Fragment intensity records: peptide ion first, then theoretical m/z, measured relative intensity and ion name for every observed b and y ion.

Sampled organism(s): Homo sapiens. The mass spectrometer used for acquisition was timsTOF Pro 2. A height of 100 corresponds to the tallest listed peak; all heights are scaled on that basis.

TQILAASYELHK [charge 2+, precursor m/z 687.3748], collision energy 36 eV
230.114 (21.66)(b2)  284.172 (29.91)(y2)
343.198 (100.00)(b3)  397.256 (50.54)(y3)
456.282 (41.24)(b4)  526.298 (25.78)(y4)
527.319 (14.43)(b5)  689.362 (42.26)(y5)
776.394 (50.54)(y6)  847.431 (15.47)(y7)
848.451 (82.47)(b8)  918.468 (13.40)(y8)
1031.552 (75.24)(y9)  1144.636 (10.31)(y10)

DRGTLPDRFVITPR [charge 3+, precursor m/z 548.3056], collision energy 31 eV
272.135 (41.43)(b2)  272.172 (29.30)(y2)
320.674 (43.58)(b6^2)  329.157 (27.86)(b3)
373.219 (39.99)(y3)  430.204 (38.57)(b4)
444.774 (100.00)(y7^2)  456.238 (47.14)(b8^2)
486.303 (50.73)(y4)  502.288 (37.13)(y8^2)
529.773 (39.28)(b9^2)  543.289 (18.57)(b5)
550.814 (59.28)(y9^2)  579.307 (30.71)(b10^2)
585.372 (35.01)(y5)  607.356 (63.57)(y10^2)
635.849 (43.58)(b11^2)  640.341 (7.14)(b6)
657.880 (22.85)(y11^2)  686.373 (61.43)(b12^2)
686.391 (37.87)(y12^2)  732.440 (36.43)(y6)
755.368 (42.14)(b7)  888.541 (7.14)(y7)
911.469 (18.57)(b8)  1100.621 (18.57)(y9)

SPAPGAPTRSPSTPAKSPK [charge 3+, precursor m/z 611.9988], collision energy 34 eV
244.166 (60.60)(y2)  256.129 (58.64)(b3)
314.195 (31.74)(y6^2)  331.198 (75.98)(y3)
353.182 (10.58)(b4)  364.719 (50.00)(y7^2)
410.203 (37.50)(b5)  459.293 (25.95)(y4)
481.241 (93.26)(b6)  604.307 (100.00)(b13^2)
627.382 (49.05)(y6)  677.378 (71.14)(y13^2)
712.896 (46.14)(y14^2)  728.430 (44.24)(y7)
741.407 (76.90)(y15^2)  789.934 (63.48)(y16^2)
795.915 (44.24)(b17^2)  825.452 (39.43)(y17^2)
922.474 (48.07)(b10)  999.547 (9.61)(y10)
1207.607 (25.00)(b13)  1353.749 (22.12)(y13)

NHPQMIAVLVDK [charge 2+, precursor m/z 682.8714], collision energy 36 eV
252.109 (100.00)(b2)  262.140 (25.56)(y2)
361.208 (23.33)(y3)  474.292 (26.66)(y4)
608.261 (23.33)(b5)  644.398 (47.78)(y6)
721.345 (11.11)(b6)  888.522 (11.11)(y8)
891.451 (62.21)(b8)  1004.535 (11.11)(b9)
1113.634 (28.88)(y10)

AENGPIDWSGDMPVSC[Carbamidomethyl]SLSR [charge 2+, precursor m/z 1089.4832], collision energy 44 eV
262.151 (15.87)(y2)  375.235 (79.35)(y3)
469.204 (15.87)(b5)  582.288 (36.50)(b6)
622.298 (34.91)(y5)  697.315 (42.85)(b7)
709.330 (57.13)(y6)  808.398 (36.50)(y7)
883.394 (17.46)(b8)  905.451 (66.65)(y8)
1027.448 (100.00)(b10)  1036.491 (98.39)(y9)
1142.475 (41.26)(b11)  1208.540 (17.46)(y11)
1273.515 (44.43)(b12)  1295.572 (60.30)(y12)
1481.651 (38.09)(y13)  1596.678 (33.33)(y14)

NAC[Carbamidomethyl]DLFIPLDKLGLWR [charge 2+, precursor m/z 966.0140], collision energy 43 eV
461.145 (72.71)(b4)  574.229 (100.00)(b5)
721.297 (40.92)(b6)  834.381 (77.29)(b7)
1044.518 (33.33)(b9)  1097.647 (59.08)(y9)
1210.731 (40.92)(y10)  1457.746 (46.97)(b13)
1585.910 (15.15)(y13)